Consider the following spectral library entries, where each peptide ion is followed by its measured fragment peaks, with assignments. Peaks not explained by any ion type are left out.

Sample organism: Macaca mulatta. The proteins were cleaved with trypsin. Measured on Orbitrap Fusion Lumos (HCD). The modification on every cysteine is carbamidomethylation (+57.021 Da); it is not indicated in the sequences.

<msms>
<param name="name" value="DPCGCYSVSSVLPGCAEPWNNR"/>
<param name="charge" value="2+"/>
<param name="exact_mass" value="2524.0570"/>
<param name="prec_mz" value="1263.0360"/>
<masses>175.118 185.092 258.091 289.164 315.115 355.106 373.119 378.091 403.207 430.140 475.146 515.193 589.290 590.172 638.210 669.313 686.339 725.239 753.233 815.379 822.255 840.265 886.416 911.336 921.329 939.338 1008.357 1026.370 1046.454 1095.393 1103.469 1113.406 1183.505 1194.460 1200.523 1212.457 1296.590 1307.538 1313.609 1325.559 1326.556 1412.677 1499.711 1586.740 1685.798 1772.841 1935.906</masses>
<heights>0.03 0.02 0.04 0.03 0.02 0.02 0.05 0.02 0.03 0.03 0.04 0.02 0.01 0.10 0.05 0.04 0.33 0.05 0.12 0.05 0.06 0.08 0.04 0.03 0.09 0.10 0.04 0.06 0.03 0.04 0.05 0.02 0.06 0.07 1.00 0.04 0.03 0.02 0.31 0.05 0.05 0.08 0.10 0.27 0.04 0.08 0.03</heights>
<ann>"y(1)" "a(2)" "internal-PC" "y(2)" "internal-PCG" "b(3)-18" "b(3)" "internal-CGC" "y(3)" "b(4)" "internal-PCGC" "internal-PGCAE" "y(4)" "b(5)" "internal-PCGCY" "y(5)-17" "y(5)" "a(6)" "b(6)" "y(6)" "b(7)-18" "b(7)" "y(7)" "a(8)" "b(8)-18" "b(8)" "b(9)-18" "b(9)" "y(8)" "b(10)-18" "y(9)" "b(10)" "y(10)-17" "b(11)-18" "y(10)" "b(11)" "y(11)-17" "b(12)-18" "y(11)" "b(12)" "b(12) isotope" "y(12)" "y(13)" "y(14)" "y(15)" "y(16)" "y(17)"</ann>
</msms>
Assignment confidence: secure, 99%

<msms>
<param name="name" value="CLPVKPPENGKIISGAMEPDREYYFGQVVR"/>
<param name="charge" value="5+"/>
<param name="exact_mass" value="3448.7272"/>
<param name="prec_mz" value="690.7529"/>
<masses>169.134 175.119 197.129 228.172 246.127 274.122 274.189 283.145 311.141 325.224 353.212 373.257 501.314 558.338 580.327 623.318 658.844 695.402 705.404 764.881 829.408 861.430 868.469 894.925 895.422 919.123 919.456 930.447 951.471 958.950 993.475 994.171 1002.466 1059.008 1115.551</masses>
<heights>0.18 0.04 0.09 0.04 1.00 0.18 0.02 0.04 0.02 0.10 0.02 0.03 0.02 0.12 0.01 0.03 0.04 0.03 0.07 0.31 0.08 0.02 0.02 0.06 0.10 0.04 0.09 0.03 0.47 0.11 0.03 0.07 0.24 0.15 0.08</heights>
<ann>"internal-PV-28" "y(1)" "internal-PV" "internal-VK" "a(2)" "b(2)" "y(2)" "internal-YF-28" "internal-YF" "internal-PVK" "y(6)^2+" "y(3)" "y(4)" "y(5)" "b(5)-18" "internal-PPENGK" "y(10)^2+" "b(6)" "y(6)" "y(12)^2+" "y(13)^2+" "b(23)^3+" "y(7)" "y(14)^2+" "y(14)^2+ isotope" "y(24)^3+" "y(24)^3+ isotope" "y(15)^2+" "y(25)^3+" "y(16)^2+" "y(17)-18^2+" "y(26)^3+" "y(17)^2+" "y(18)^2+" "y(19)^2+"</ann>
</msms>
Assignment confidence: secure, 99%